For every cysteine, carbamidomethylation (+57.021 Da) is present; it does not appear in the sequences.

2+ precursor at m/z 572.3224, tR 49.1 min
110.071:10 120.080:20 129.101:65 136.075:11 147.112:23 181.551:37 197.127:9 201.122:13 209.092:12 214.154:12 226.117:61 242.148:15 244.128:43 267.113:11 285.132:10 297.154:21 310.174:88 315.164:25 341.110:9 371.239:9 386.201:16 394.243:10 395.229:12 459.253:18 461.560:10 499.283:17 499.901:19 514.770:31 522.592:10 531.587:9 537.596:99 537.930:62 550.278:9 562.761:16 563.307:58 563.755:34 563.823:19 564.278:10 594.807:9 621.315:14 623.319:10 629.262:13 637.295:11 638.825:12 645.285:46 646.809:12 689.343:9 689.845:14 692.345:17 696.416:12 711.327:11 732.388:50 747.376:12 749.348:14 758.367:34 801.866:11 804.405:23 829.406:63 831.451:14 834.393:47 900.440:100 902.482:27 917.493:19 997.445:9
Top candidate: QIAVSSVPSQK, probability 0.99
Precursor mass error: +0.6 ppm
Backbone bonds with an ion: 6 of 10
Protein match: 2'-5'-oligoadenylate synthase 2 (Oas2, E9Q9A9)
Position in protein: 54-64
Protein's organism: Mus musculus
Order not fixed by the main ion series: Q1-I2, S6-V7, P8-Q10
Peak annotations:
| m/z | ion |
|---|---|
| 129.101 | y1-H2O |
| 147.112 | y1 |
| 214.154 | a2 |
| 242.148 | b2 |
| 394.243 | b4-H2O |
| 395.229 | b4-NH3 |
| 459.253 | y4 |
| 499.283 | b5 |
| 563.307 | p-H2O 2+ |
| 732.388 | y7 |
| 831.451 | y8 |
| 902.482 | y9 |

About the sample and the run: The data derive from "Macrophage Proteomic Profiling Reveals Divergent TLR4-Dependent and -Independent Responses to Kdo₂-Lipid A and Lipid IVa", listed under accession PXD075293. The material is from Mus musculus. Conditions of this sample: strain: immortalized bone-marrow-derived macrophages (iBMDM); material: cells; genotype: wild type; treatment: Pam3CSK4 priming then transfected Kdo2-lipid A (double stimulation); time: 6 h priming then 24 h transfection. The digestion used trypsin. The spectra come from LTQ Orbitrap Elite, and fragmentation was by HCD.